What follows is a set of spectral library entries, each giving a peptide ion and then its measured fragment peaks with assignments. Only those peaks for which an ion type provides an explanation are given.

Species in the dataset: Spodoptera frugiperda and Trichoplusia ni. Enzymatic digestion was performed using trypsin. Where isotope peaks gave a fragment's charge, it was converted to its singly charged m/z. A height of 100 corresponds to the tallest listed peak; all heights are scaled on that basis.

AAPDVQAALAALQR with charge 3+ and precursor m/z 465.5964
143.082 = 13 (b2);
157.134 = 6 (int(AL-CO));
175.119 = 9 (y1);
185.093 = 3 (int(PD-CO));
185.129 = 5 (int(AL));
213.087 = 19 (int(PD));
256.166 = 3 (int(AAL));
271.140 = 3 (int(QAA));
286.151 = 6 (y2-NH3);
303.178 = 13 (y2);
312.155 = 14 (int(PDV));
399.235 = 3 (y3-NH3);
416.262 = 31 (y3);
440.215 = 22 (int(PDVQ));
454.231 = 6 (b5);
487.300 = 66 (y4);
511.252 = 33 (int(PDVQA));
554.296 = 5 (a6);
558.337 = 100 (y5);
565.265 = 3 (b6-NH3);
582.289 = 49 (b6);
653.326 = 14 (b7);
671.421 = 53 (y6);
724.362 = 10 (b8);
742.459 = 23 (y7);
813.495 = 24 (y8);
837.446 = 3 (b9);
924.525 = 4 (y9-NH3);
941.556 = 14 (y9);
1040.625 = 5 (y10);
1155.651 = 6 (y11);
1252.699 = 3 (y12)
Estimated probability: 99%

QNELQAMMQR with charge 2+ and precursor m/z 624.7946
175.119 = 17 (y1);
225.099 = 14 (b2-H2O);
226.082 = 22 (b2-NH3);
243.109 = 6 (b2);
243.135 = 5 (int(EL));
244.093 = 17 (int(NE));
303.178 = 15 (y2);
354.140 = 6 (b3-H2O);
355.125 = 40 (b3-NH3);
357.177 = 16 (int(NEL));
372.153 = 16 (b3);
434.219 = 18 (y3);
467.226 = 11 (b4-H2O);
468.208 = 10 (b4-NH3);
565.260 = 39 (y4);
636.296 = 90 (y5);
747.333 = 27 (y6-NH3);
764.355 = 100 (y6);
877.439 = 59 (y7);
1006.476 = 49 (y8);
1120.536 = 9 (y9)
Estimated probability: 99%

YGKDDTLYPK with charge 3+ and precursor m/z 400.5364
129.103 = 36 (y1-H2O);
130.087 = 6 (y1-NH3);
136.076 = 100 (Imm-Y);
147.113 = 17 (y1);
186.124 = 9 (int(GK));
226.155 = 13 (y2-H2O);
233.129 = 5 (int(YP-CO));
244.166 = 70 (y2);
261.123 = 2 (int(YP));
301.152 = 4 (int(GKD));
314.098 = 3 (int(DDT-H2O));
332.109 = 5 (int(DDT));
407.230 = 28 (y3);
416.176 = 8 (int(GKDD));
445.195 = 5 (int(DDTL));
464.216 = 2 (b4);
520.314 = 2 (y4);
562.217 = 2 (b5-NH3);
579.245 = 7 (b5);
662.277 = 7 (b6-H2O);
680.286 = 10 (b6);
736.382 = 4 (y6);
775.360 = 3 (b7-H2O);
793.375 = 6 (b7);
833.400 = 2 (y7-H2O);
851.417 = 14 (y7);
1036.531 = 8 (y9)
Estimated probability: 99%